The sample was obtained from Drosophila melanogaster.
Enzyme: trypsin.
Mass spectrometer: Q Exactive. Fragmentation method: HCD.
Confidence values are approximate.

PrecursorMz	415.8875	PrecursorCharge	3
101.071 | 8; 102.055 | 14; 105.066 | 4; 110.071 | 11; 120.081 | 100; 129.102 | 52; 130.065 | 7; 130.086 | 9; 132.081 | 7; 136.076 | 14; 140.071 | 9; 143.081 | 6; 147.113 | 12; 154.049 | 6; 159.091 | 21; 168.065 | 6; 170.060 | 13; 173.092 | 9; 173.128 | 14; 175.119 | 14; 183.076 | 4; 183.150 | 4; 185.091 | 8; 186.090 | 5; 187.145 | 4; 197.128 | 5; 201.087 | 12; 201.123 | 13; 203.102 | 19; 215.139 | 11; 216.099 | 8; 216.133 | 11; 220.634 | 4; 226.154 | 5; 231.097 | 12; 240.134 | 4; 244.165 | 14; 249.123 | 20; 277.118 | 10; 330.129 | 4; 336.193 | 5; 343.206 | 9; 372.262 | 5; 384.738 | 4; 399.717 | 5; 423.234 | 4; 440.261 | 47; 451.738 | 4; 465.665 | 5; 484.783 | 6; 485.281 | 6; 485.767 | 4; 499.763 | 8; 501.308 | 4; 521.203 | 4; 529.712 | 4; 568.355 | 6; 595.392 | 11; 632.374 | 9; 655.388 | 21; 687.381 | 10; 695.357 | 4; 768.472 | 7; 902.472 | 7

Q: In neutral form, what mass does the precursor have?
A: A neutral mass of 1244.641 Da follows from (m/z − 1.00728) × 3.

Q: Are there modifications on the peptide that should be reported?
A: No.

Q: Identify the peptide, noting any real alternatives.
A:
- TEISQWEKPK (secure)

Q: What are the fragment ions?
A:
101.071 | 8 [immonium Q]; 102.055 | 14 [immonium E]; 105.066 | 4 [none]; 110.071 | 11 [none]; 120.081 | 100 [none]; 129.102 | 52 [y1-H2O]; 130.065 | 7 [none]; 130.086 | 9 [y1-NH3]; 132.081 | 7 [none]; 136.076 | 14 [none]; 140.071 | 9 [none]; 143.081 | 6 [none]; 147.113 | 12 [y1]; 154.049 | 6 [none]; 159.091 | 21 [immonium W]; 168.065 | 6 [none]; 170.060 | 13 [none]; 173.092 | 9 [none]; 173.128 | 14 [none]; 175.119 | 14 [none]; 183.076 | 4 [none]; 183.150 | 4 [none]; 185.091 | 8 [none]; 186.090 | 5 [none]; 187.145 | 4 [none]; 197.128 | 5 [none]; 201.087 | 12 [none]; 201.123 | 13 [none]; 203.102 | 19 [a2]; 215.139 | 11 [none]; 216.099 | 8 [none]; 216.133 | 11 [none]; 220.634 | 4 [none]; 226.154 | 5 [y2-H2O]; 231.097 | 12 [b2]; 240.134 | 4 [none]; 244.165 | 14 [y2]; 249.123 | 20 [none]; 277.118 | 10 [none]; 330.129 | 4 [none]; 336.193 | 5 [none]; 343.206 | 9 [none]; 372.262 | 5 [y3]; 384.738 | 4 [none]; 399.717 | 5 [none]; 423.234 | 4 [none]; 440.261 | 47 [none]; 451.738 | 4 [y7^2]; 465.665 | 5 [none]; 484.783 | 6 [none]; 485.281 | 6 [none]; 485.767 | 4 [none]; 499.763 | 8 [y8-NH3^2]; 501.308 | 4 [y4]; 521.203 | 4 [none]; 529.712 | 4 [none]; 568.355 | 6 [none]; 595.392 | 11 [none]; 632.374 | 9 [none]; 655.388 | 21 [none]; 687.381 | 10 [y5]; 695.357 | 4 [none]; 768.472 | 7 [none]; 902.472 | 7 [y7]

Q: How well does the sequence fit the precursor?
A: m/z calculated: 415.8873. Resulting error: +0.5 ppm.